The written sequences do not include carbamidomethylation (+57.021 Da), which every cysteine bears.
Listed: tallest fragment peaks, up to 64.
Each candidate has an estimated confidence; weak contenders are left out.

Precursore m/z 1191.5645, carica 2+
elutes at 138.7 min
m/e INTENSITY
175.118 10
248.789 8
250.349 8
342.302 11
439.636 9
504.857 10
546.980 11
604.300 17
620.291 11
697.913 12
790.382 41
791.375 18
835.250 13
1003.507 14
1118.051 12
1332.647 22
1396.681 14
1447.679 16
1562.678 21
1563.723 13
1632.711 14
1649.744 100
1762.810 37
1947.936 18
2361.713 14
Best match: FSSINALSDDDLTNVWENVSR
Probability correct: 99%
Modified residues: none | Chemical formula: C102H156N28O38 | Bonds covered: 11 of 20 | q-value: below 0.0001 | Species: Mytilus edulis | Residues whose order the peaks leave open: S2-I4, N5-A6, D11-T13, N14-V15, E17-S20
Peak labels:
y1	175.118
y5	604.300
y6	790.382
y8	1003.507
y20++	1118.051
y11	1332.647
y12	1447.679
y13	1562.678
y14-NH3	1632.711
y14	1649.744
y15	1762.810
y17	1947.936

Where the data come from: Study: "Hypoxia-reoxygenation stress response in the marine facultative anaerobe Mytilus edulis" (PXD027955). The sample originates from Mytilus edulis. The study tests how isolated mitochondria of the blue mussel respond to acute hypoxia-reoxygenation stress (10 min anoxia then 15 min reoxygenation) compared with normoxic controls. Enriched mitochondrial phosphoproteins were analysed by label-free LC-MS/MS in five biological replicates per condition. Experimental condition: material: digestive gland mitochondria; extract: phosphoprotein enrichment; treatment: normoxic control. Digestion of the proteins employed trypsin. Analysis was carried out on Q Exactive.